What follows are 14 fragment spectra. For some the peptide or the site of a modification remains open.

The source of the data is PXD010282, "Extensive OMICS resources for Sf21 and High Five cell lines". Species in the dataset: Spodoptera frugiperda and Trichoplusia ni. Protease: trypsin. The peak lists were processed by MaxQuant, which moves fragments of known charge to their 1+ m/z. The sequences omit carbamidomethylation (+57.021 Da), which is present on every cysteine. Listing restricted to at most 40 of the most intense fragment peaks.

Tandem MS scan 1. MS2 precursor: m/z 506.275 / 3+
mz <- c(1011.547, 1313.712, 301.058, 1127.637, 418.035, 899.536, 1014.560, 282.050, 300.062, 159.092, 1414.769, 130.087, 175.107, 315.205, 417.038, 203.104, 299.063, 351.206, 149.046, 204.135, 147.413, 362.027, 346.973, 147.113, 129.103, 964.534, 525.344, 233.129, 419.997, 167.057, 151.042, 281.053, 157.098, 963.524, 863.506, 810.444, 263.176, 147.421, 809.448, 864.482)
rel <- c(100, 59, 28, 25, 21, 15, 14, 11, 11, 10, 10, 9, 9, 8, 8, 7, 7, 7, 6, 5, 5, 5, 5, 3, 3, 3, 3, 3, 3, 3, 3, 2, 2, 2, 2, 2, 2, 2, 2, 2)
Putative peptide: TTWLDGRHVVFGK via the M+1 peak
Confidence in the match: secure
Molecular formula: C70H106N20O18 | Bonds covered: 8 of 12
Fragment ions:
147.113  y1+
204.135  y2+
351.206  y3+
899.536  y8+
1014.560  y9+
1127.637  y10+
1313.712  y11+
1414.769  y12+
203.104  b2+
129.103  y1-H2O+
130.087  y1-NH3+
175.107  a2+
159.092  W immonium

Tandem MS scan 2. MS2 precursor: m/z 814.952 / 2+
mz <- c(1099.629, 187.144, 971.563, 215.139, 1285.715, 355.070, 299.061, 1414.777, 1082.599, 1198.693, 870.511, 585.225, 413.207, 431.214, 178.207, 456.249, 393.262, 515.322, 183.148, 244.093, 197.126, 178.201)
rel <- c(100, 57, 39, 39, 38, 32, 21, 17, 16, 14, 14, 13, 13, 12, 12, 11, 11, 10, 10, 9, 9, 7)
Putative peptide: TLESVQTQVQNLLR
Confidence in the match: secure
Molecular formula: C69H121N21O24 | Bonds covered: 7 of 13
Fragment ions:
515.322  y4+
870.511  y7+
971.563  y8+
1099.629  y9+
1198.693  y10+
1285.715  y11+
1414.777  y12+
215.139  b2+
431.214  b4+
1082.599  y9-NH3+
197.126  b2-H2O+
413.207  b4-H2O+
187.144  a2+

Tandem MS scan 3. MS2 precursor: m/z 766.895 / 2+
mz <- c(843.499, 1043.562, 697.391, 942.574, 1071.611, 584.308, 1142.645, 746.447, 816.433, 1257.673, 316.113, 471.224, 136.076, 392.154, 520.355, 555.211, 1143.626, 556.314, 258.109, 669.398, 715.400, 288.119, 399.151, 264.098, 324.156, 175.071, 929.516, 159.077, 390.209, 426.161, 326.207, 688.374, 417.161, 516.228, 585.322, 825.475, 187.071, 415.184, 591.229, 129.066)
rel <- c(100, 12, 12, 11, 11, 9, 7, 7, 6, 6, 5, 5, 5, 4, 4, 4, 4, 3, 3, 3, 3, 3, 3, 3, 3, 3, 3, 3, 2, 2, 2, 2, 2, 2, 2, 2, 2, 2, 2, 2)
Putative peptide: SSTN(deam)AEVPPEFLIK
Confidence in the match: secure
Molecular formula: C69H109N15O24 | Bonds covered: 8 of 13
Fragment ions:
520.355  y4+
746.447  y6+
843.499  y7+
942.574  y8+
1071.611  y9+
1142.645  y10+
1257.673  y11+
175.071  b2+
591.229  b6+
825.475  y7-H2O+
258.109  b3-H2O+
159.077  internal N(deam)A-CO
187.071  internal N(deam)A
288.119  internal TN(deam)A
316.113  internal N(deam)AE
324.156  internal PPE
415.184  internal N(deam)AEV
417.161  internal TN(deam)AE
471.224  internal PPEF
584.308  internal PPEFL
697.391  internal PPEFLI

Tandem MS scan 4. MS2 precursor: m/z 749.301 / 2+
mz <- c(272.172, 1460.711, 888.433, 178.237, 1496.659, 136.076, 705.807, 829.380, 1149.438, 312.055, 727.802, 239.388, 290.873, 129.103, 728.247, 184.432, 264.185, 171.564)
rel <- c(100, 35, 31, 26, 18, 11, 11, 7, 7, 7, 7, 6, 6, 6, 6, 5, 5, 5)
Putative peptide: ISM(ox)CCGQEQDPR via the M+1 peak
Confidence in the match: probable
Molecular formula: C56H93N19O23S3 | Bonds covered: 3 of 11
Fragment ions:
272.172  y2+
829.380  y7+
1149.438  y9+

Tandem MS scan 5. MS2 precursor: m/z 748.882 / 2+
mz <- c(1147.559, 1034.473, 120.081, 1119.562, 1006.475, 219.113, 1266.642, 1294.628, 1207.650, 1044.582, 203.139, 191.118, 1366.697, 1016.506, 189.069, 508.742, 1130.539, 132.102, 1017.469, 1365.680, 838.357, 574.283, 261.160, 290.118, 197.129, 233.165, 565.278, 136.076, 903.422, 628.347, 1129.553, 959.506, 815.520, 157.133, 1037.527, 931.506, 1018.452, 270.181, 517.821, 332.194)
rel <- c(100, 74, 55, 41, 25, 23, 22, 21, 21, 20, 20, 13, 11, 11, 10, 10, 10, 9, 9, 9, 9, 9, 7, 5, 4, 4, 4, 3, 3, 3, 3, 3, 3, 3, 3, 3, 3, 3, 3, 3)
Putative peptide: MGTYNDRPVIFAL
Confidence in the match: secure
Molecular formula: C68H105N17O19S | Bonds covered: 9 of 12
Fragment ions:
132.102  y1+
203.139  y2+
815.520  y7+
1044.582  y9+
1207.650  y10+
189.069  b2+
290.118  b3+
838.357  b7+
1034.473  b9+
1147.559  b10+
574.283  b10++
1294.628  b11+
1129.553  b10-H2O+
1130.539  b10-NH3+
565.278  b10-H2O++
1006.475  a9+
1119.562  a10+
191.118  internal FA-CO
197.129  internal PV
219.113  internal FA
233.165  internal IF-CO
261.160  internal IF
120.081  F immonium
136.076  Y immonium

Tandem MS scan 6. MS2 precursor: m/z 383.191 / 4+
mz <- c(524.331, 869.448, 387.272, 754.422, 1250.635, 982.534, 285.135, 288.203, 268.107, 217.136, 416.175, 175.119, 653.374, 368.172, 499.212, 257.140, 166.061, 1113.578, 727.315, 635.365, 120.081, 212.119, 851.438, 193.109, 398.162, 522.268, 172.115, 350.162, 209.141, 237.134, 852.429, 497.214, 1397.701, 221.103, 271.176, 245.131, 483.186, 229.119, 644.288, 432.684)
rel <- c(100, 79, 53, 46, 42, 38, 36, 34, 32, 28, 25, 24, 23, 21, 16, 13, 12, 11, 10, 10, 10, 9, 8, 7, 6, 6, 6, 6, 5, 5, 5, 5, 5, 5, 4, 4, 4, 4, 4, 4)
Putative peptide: MFHMLDTEHVLR via the M+1 peak
Confidence in the match: secure
Molecular formula: C67H105N19O18S2 | Bonds covered: 11 of 11
Fragment ions:
175.119  y1+
288.203  y2+
387.272  y3+
524.331  y4+
653.374  y5+
754.422  y6+
869.448  y7+
982.534  y8+
1113.578  y9+
1250.635  y10+
1397.701  y11+
416.175  b3+
271.176  y2-NH3+
635.365  y5-H2O+
851.438  y7-H2O+
852.429  y7-NH3+
398.162  b3-H2O+
209.141  internal HV-CO
217.136  internal ML-CO
229.119  internal LD
237.134  internal HV
245.131  internal ML
257.140  internal FH-CO
285.135  internal FH
483.186  internal DTEH
120.081  F immonium

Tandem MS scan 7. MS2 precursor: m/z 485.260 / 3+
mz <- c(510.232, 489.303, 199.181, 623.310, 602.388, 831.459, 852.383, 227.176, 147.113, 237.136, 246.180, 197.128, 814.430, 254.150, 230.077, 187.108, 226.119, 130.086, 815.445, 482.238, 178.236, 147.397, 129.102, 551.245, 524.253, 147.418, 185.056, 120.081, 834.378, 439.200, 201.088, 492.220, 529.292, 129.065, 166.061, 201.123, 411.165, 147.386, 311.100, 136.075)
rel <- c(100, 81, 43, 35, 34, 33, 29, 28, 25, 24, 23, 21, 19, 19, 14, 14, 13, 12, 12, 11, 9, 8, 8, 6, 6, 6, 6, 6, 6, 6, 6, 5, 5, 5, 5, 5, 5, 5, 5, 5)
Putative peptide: VHSDALNN(deam)LGSVVK
Confidence in the match: favoured
Lower-ranked matches: VHSDALN(deam)NLGSVVK [outside chance]
Fragment ions (top candidate):
147.113  y1+
246.180  y2+
489.303  y5+
602.388  y6+
831.459  y8+
237.136  b2+
439.200  b4+
510.232  b5+
623.310  b6+
852.383  b8+
129.102  y1-H2O+
130.086  y1-NH3+
814.430  y8-NH3+
492.220  b5-H2O+
834.378  b8-H2O+
482.238  a5+
187.108  internal SV
230.077  internal NN(deam)
411.165  internal HSDA

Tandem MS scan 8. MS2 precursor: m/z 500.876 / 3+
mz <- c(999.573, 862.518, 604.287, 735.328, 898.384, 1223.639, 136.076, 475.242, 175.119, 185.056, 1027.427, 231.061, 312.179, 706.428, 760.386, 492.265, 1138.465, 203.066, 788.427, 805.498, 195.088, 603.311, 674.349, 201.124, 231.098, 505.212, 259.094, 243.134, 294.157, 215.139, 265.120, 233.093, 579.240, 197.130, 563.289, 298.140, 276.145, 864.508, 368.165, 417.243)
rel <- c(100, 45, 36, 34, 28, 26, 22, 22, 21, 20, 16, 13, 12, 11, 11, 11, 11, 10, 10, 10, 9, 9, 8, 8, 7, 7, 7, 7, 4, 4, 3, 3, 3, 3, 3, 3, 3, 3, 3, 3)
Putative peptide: DDLEEYMEYHR via the M+1 peak
Confidence in the match: secure
Molecular formula: C64H90N16O24S | Bonds covered: 8 of 10
Fragment ions:
175.119  y1+
312.179  y2+
475.242  y3+
604.287  y4+
735.328  y5+
368.165  y5++
898.384  y6+
1027.427  y7+
231.061  b2+
505.212  y7-H2O++
1138.465  y8-H2O+
203.066  a2+
215.139  internal LE-CO
231.098  internal EE-CO
243.134  internal LE
259.094  internal EE
136.076  Y immonium

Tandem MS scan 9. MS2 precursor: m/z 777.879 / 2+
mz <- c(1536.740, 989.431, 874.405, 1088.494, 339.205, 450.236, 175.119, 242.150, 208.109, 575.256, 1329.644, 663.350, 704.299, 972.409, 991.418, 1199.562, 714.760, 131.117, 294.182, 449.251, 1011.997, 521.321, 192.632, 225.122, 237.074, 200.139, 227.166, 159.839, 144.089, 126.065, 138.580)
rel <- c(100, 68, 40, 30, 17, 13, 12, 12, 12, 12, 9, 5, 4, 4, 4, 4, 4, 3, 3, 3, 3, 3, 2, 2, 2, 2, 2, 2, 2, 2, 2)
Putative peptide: QPLQVN(deam)GIEGGGNDR
Confidence in the match: secure
Molecular formula: C63H103N21O25 | Bonds covered: 8 of 14
Fragment ions:
175.119  y1+
575.256  y6+
704.299  y7+
874.405  y9+
989.431  y10+
1088.494  y11+
1329.644  y13+
339.205  b3+
972.409  y10-NH3+
208.109  b2-H2O+
449.251  b4-H2O+
450.236  b4-NH3+
663.350  b6-H2O+
242.150  internal LQ

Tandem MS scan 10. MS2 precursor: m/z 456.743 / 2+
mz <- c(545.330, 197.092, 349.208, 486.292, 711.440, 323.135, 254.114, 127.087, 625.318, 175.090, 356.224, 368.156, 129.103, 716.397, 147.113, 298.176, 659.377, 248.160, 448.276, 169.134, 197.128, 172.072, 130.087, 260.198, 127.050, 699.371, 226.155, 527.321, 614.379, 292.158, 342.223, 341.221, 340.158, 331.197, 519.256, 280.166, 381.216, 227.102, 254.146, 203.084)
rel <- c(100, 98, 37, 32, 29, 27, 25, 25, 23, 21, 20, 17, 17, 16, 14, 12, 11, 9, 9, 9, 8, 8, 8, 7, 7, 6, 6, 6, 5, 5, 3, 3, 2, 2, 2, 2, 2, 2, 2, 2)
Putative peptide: VN(-nh3)GNPVTTK
Confidence in the match: favoured
Fragment ions:
147.113  y1+
248.160  y2+
349.208  y3+
448.276  y4+
545.330  y5+
659.377  y6+
716.397  y7+
197.092  b2+
254.114  b3+
368.156  b4+
129.103  y1-H2O+
130.087  y1-NH3+
331.197  y3-H2O+
527.321  y5-H2O+
699.371  y7-NH3+
169.134  internal PV-CO
172.072  internal GN
197.128  internal PV
280.166  internal PVT-H2O
298.176  internal PVT

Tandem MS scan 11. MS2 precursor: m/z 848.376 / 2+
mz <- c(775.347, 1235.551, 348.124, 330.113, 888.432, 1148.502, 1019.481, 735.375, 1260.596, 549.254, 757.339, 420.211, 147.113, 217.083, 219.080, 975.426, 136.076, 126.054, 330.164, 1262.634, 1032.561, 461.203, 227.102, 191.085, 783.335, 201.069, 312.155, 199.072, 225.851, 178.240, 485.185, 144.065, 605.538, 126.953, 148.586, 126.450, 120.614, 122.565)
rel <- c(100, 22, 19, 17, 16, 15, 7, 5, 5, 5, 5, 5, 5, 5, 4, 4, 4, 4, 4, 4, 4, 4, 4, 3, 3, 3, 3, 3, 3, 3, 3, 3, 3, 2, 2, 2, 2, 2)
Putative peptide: MSELSEMIPEEEGSK
Confidence in the match: secure
Molecular formula: C69H114N16O29S2 | Bonds covered: 10 of 14
Fragment ions:
147.113  y1+
420.211  y4+
549.254  y5+
775.347  y7+
888.432  y8+
1019.481  y9+
1148.502  y10+
1235.551  y11+
219.080  b2+
348.124  b3+
461.203  b4+
757.339  y7-H2O+
201.069  b2-H2O+
330.113  b3-H2O+
191.085  a2+
199.072  internal SE-H2O
217.083  internal SE
227.102  internal PE

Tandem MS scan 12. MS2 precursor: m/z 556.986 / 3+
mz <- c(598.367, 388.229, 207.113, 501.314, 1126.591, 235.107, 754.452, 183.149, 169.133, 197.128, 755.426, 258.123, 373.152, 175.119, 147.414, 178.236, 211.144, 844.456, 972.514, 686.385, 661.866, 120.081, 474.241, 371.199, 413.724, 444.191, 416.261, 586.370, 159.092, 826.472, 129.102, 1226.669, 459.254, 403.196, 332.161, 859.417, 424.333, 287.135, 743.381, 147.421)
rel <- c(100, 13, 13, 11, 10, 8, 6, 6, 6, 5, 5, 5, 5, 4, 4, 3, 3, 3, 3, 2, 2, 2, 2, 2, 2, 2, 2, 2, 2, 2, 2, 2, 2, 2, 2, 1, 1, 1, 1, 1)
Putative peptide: AALW(diox)LVSAAGVPLAAAR
Confidence in the match: probable
Molecular formula: C76H125N21O21 | Bonds covered: 8 of 16
Fragment ions:
175.119  y1+
388.229  y4+
501.314  y5+
598.367  y6+
754.452  y8+
686.385  b6+
844.456  b8+
972.514  b10+
371.199  y4-NH3+
755.426  y15-NH3++
169.133  internal VP-CO
183.149  internal PL-CO
197.128  internal VP
211.144  internal PL
287.135  internal SAAG
332.161  internal LW(diox)
403.196  internal ALW(diox)
159.092  W immonium

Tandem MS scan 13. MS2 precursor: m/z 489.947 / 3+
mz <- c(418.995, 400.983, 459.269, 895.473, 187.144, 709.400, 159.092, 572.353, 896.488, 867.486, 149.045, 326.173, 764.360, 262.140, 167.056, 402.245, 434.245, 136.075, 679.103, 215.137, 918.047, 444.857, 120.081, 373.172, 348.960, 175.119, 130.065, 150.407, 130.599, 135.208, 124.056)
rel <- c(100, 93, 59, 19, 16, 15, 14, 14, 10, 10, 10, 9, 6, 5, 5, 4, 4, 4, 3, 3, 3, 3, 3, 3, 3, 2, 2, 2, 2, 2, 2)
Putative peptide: TLRPPSGWLGGIGR via the M+1 peak
Confidence in the match: probable
Molecular formula: C66H107N21O17 | Bonds covered: 6 of 13
Fragment ions:
175.119  y1+
402.245  y4+
459.269  y5+
572.353  y6+
215.137  b2+
709.400  b7+
895.473  b8+
187.144  a2+
867.486  a8+
159.092  W immonium

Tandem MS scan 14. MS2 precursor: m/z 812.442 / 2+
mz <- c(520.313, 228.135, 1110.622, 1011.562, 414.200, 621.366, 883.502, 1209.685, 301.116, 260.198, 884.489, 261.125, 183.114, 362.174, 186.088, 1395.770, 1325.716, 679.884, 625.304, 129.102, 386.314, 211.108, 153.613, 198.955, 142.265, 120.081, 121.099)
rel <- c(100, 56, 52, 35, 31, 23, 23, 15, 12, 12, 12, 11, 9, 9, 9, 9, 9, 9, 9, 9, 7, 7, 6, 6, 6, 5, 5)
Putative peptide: LNADVVQYVTPYIK via the M+1 peak
Confidence in the match: secure
Molecular formula: C76H119N17O22 | Bonds covered: 8 of 13
Fragment ions:
260.198  y2+
520.313  y4+
621.366  y5+
883.502  y7+
1011.562  y8+
1110.622  y9+
1209.685  y10+
1395.770  y12+
228.135  b2+
414.200  b4+
129.102  y1-H2O+
211.108  b2-NH3+
186.088  internal NA
261.125  internal PY
301.116  internal NAD
362.174  internal TPY